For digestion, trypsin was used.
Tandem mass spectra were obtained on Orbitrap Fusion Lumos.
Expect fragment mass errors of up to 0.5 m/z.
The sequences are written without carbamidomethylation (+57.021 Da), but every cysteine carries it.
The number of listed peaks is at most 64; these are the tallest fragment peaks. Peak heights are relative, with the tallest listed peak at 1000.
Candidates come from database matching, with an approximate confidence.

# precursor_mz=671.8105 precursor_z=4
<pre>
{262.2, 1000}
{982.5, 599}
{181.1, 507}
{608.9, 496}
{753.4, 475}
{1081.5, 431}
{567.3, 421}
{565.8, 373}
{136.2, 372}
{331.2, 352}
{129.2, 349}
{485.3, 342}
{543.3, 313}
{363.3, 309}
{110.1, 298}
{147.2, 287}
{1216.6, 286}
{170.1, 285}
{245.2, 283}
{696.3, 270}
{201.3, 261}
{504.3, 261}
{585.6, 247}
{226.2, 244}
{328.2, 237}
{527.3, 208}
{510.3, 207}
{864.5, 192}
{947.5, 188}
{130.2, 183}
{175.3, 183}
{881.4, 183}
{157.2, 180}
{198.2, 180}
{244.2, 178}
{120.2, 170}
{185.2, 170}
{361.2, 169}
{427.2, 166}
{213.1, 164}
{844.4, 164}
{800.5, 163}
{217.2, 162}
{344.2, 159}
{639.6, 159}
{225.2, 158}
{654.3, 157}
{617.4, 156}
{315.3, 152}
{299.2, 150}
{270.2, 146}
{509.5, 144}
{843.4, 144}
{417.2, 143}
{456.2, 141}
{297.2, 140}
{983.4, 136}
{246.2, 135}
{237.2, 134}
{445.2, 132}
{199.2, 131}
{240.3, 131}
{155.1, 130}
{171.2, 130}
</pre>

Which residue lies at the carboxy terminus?
R (arginine).

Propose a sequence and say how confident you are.
HSTTPDGM[Oxidation]PDDQAVPTAFEKPDVGR
How sure: confident

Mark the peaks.
110.1 is Imm-H | 120.2 is Imm-F | 175.3 is y1 | 225.2 is b2 | 331.2 is y3 | 427.2 is b4 | 543.3 is y5 | 608.9 is y11++ or y17-H2O+++ | 654.3 is y6-NH3 | 696.3 is b7 | 753.4 is y21+++ | 800.5 is y7 | 843.4 is b8 | 947.5 is y8 | 1081.5 is y20++ | 1216.6 is y11

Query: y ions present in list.
y1, y3, y5, y7, y8, y11, y20 and y21.

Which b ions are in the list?
b2, b4, b7 and b8.

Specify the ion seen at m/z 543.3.
mz=543.3; ion=y5; description=the last 5 residues (PDVGR), charge 1+

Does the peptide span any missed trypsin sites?
No.